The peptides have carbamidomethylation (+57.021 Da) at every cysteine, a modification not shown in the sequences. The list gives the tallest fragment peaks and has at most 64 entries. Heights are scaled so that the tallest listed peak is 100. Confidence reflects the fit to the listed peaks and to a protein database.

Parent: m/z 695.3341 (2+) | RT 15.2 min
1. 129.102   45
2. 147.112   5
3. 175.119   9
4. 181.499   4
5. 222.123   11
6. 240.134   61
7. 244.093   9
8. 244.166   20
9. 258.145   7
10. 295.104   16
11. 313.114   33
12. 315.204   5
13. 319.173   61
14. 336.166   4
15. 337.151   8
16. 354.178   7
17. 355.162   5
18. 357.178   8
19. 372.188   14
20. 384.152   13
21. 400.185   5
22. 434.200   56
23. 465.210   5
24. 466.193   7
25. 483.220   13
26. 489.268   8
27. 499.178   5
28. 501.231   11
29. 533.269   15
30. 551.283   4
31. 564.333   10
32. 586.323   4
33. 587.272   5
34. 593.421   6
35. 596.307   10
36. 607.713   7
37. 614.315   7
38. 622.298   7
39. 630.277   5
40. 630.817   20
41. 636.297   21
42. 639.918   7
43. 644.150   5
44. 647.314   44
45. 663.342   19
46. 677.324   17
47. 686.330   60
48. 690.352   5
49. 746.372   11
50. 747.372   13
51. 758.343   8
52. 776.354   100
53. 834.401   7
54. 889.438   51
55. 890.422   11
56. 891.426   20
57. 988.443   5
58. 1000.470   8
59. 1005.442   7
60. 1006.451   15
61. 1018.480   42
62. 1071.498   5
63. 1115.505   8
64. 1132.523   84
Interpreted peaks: 175.119 = y1, 319.173 = y3, 434.200 = y4, 533.269 = y5, 647.314 = y6, 776.354 = y7, 889.438 = y8, 1018.480 = y9, 1132.523 = y10, 630.817 = y11²⁺, 258.145 = b2, 372.188 = b3, 501.231 = b4, 614.315 = b5, 1071.498 = b9, 758.343 = y7-H2O, 1000.470 = y9-H2O, 1115.505 = y10-NH3, 622.298 = y11-NH3²⁺, 240.134 = b2-H2O, 354.178 = b3-H2O, 355.162 = b3-NH3, 483.220 = b4-H2O, 596.307 = b5-H2O, 586.323 = a5, 686.330 = precursor-H2O²⁺, 244.093 = int. NE, 357.178 = int. NEI
Match: EKNEIENVN(deam)GSR, probability 0.99
Modified residues: deamidation on N9
Chemical formula: C55H92N18O24
Matched intensity: 65%
Bonds covered: 10 of 11
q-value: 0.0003
From protein: Uncharacterized protein (KIW84_064008, A0A9D4WBJ9)
Protein positions: 190-201
Protein's organism: Pisum sativum
Neutral mass: 1388.654 Da
Order not fixed by the main ion series: G10-S11

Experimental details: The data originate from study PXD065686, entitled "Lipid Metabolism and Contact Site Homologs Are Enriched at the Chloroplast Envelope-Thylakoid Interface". This one is from Lathyrus oleraceus. enzyme=trypsin. Instrument of acquisition: Orbitrap Eclipse.